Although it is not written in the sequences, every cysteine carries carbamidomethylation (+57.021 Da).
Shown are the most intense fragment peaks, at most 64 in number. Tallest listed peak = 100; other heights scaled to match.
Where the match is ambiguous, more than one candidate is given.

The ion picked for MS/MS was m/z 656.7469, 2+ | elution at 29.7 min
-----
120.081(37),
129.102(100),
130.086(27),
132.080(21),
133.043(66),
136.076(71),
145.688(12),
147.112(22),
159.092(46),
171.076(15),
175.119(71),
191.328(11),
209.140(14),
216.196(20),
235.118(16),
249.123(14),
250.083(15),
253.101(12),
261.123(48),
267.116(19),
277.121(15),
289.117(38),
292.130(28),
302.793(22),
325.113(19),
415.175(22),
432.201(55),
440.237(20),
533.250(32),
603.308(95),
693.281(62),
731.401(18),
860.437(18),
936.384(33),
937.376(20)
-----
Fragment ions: 175.12 (y1+ +R), 432.20 (y3+ +PC), 533.25 (y4+ +T), 693.28 (y5+ +C), 936.38 (y7+ +GW), 415.18 (y3-NH3+), 133.04 (Imm-C(cam)), 159.09 (Imm-W)
Top candidate: ESCGWCTPCR
Match probability: 0.99
Modified residues: only the fixed ones
Molecular formula: C51H77N17O18S3
Theoretical neutral mass: 1311.4795 Da
Cleavages seen: 5 of 9
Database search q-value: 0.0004
Source protein: NADH-quinone oxidoreductase subunit F (nuoF, B4EZC6)
Position in protein: 357-366
Protein's organism: Proteus mirabilis
Precursor neutral mass: 1311.479 Da

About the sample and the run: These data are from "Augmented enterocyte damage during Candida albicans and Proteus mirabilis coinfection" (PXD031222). Species listed for the study: Candida albicans and Proteus mirabilis HI4320. Experimental condition: strain: HI4320; medium: KBM cell culture medium; treatment: none (unconditioned medium); time: 5 h. The protein sample was treated with trypsin for digestion. Data were collected on Q Exactive HF.